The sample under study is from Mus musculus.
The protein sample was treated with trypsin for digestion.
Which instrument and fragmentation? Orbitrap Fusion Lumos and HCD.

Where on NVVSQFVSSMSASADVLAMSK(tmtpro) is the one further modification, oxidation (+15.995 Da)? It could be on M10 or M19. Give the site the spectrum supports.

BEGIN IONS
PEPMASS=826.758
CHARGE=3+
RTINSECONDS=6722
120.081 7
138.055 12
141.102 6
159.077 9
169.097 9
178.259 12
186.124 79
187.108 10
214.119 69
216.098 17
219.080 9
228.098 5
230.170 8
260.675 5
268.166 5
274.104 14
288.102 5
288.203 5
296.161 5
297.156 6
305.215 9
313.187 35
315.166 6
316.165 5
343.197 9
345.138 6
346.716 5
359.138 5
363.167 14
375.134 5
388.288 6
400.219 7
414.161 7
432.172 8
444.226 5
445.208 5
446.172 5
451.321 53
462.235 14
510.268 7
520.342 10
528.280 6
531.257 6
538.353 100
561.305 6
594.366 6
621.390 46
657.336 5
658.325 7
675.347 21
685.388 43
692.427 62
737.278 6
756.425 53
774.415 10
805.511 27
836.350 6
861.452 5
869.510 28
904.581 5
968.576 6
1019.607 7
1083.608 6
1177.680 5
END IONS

The site that agrees with y3 at 685.388, y4 at 756.425 and y5 at 869.510 is M19 and not M10. The peptide is NVVSQFVSSMSASADVLAM(ox)SK(tmtpro), with the modification on M19.

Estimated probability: 0.99
Assigned peaks: 451.321 = y1, 538.353 = y2, 685.388 = y3, 343.197 = y3^2, 756.425 = y4, 869.510 = y5, 968.576 = y6, 1083.608 = y7, 214.119 = b2, 313.187 = b3, 400.219 = b4, 528.280 = b5, 675.347 = b6, 774.415 = b7, 861.452 = b8, 520.342 = y2-H2O, 260.675 = y2-H2O^2, 621.390 = y3-CH4SO, 692.427 = y4-CH4SO, 805.511 = y5-CH4SO, 904.581 = y6-CH4SO, 1019.607 = y7-CH4SO, 1177.680 = y9-CH4SO, 296.161 = b3-NH3, 510.268 = b5-H2O, 657.336 = b6-H2O, 658.325 = b6-NH3, 186.124 = a2, 159.077 = internal SA, 169.097 = internal VS-H2O, 187.108 = internal VS, 216.098 = internal SQ, 219.080 = internal SM, 274.104 = internal SAD, 297.156 = internal VSQ-H2O, 315.166 = internal VSQ, 345.138 = internal ASAD, 363.167 = internal SQF, 462.235 = internal VSQF, 120.081 = immonium F, 305.215 = whole tag